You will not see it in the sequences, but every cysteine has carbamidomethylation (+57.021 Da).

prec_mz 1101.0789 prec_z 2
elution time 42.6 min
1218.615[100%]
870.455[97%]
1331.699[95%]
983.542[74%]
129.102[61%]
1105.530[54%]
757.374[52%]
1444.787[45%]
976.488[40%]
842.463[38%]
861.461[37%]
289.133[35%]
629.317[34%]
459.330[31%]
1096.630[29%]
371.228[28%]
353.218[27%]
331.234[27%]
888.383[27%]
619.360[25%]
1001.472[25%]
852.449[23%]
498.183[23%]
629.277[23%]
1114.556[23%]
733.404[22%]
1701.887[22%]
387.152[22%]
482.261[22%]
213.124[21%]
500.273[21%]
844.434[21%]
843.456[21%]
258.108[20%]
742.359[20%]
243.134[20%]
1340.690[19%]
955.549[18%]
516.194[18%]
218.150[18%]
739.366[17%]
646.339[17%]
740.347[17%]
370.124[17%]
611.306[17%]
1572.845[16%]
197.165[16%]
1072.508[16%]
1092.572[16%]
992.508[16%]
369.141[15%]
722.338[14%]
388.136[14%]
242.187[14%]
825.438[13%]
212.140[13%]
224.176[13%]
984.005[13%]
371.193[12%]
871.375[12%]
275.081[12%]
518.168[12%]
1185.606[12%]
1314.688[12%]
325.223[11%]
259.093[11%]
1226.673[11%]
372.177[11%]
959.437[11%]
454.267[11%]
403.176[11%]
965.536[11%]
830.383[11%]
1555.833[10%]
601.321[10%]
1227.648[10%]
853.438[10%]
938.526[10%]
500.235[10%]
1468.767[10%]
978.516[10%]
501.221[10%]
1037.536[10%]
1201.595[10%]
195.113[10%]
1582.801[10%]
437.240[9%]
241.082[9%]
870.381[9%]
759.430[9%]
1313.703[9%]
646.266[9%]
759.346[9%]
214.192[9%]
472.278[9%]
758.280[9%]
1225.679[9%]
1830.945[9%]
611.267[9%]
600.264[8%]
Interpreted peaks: 1218.615 (y10+); 870.455 (b7+); 1331.699 (y11+); 983.542 (b8+); 129.102 (y1-H2O+); 1105.530 (y9+); 757.374 (b6+); 1444.787 (y12+); 976.488 (y8+); 842.463 (a7+); 861.461 (y7+); 289.133 (int. CK); 629.317 (b5+); 459.330 (y4+); 1096.630 (b9+); 371.228 (b3+); 353.218 (b3-H2O+); 331.234 (y3+); 619.360 (y5+); 852.449 (b7-H2O+); 733.404 (y6+); 1701.887 (y14+); 387.152 (int. EEQ); 482.261 (b4-H2O+); 500.273 (b4+); 844.434 (y7-NH3+); 258.108 (int. EQ); 243.134 (int. LE); 1340.690 (b11+); 955.549 (a8+); 516.194 (int. EEEQ); 218.150 (y2+); 739.366 (b6-H2O+); 740.347 (b6-NH3+); 370.124 (int. EEE-H2O); 611.306 (b5-H2O+); 1572.845 (y13+); 1092.572 (precursor-NH3++); 992.508 (b16++); 369.141 (int. EEQ-H2O); 388.136 (int. EEE); 242.187 (b2+); 224.176 (b2-H2O+); 371.193 (int. EQI); 275.081 (int. NC); 518.168 (int. DQNC); 259.093 (int. EE); 1226.673 (b10+ iso1); 372.177 (int. LEE); 403.176 (int. NCK); 965.536 (b8-H2O+); 601.321 (a5+); 853.438 (b7-NH3+); 500.235 (int. EEQI); 1468.767 (b12+); 501.221 (int. LEEE); 1201.595 (y10-NH3+); 1582.801 (b13+); 241.082 (int. EE-H2O); 214.192 (a2+); 472.278 (a4+); 1225.679 (b10+); 1830.945 (y15+)
Ranking:
- KLEEEQIILEDQNCKLAK: 99%
Modifications: only the fixed ones; Chemical formula: C94H161N25O33S; Mass error: +1.1 ppm; Intensity explained: 76%; Bond coverage: 15 of 17; Taxon: Homo sapiens; Order not shown by the fragments: K1-L2, A17-K18

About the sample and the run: The sample is from Homo sapiens. The sample: clinical group: histologically normal; time: fetal; material: ovary; extract: basic reversed-phase peptide fractionation; method: basic reversed-phase fractionation, LTQ Orbitrap Elite; fraction: 20. The digest was prepared with trypsin. Spectra were acquired by HCD fragmentation.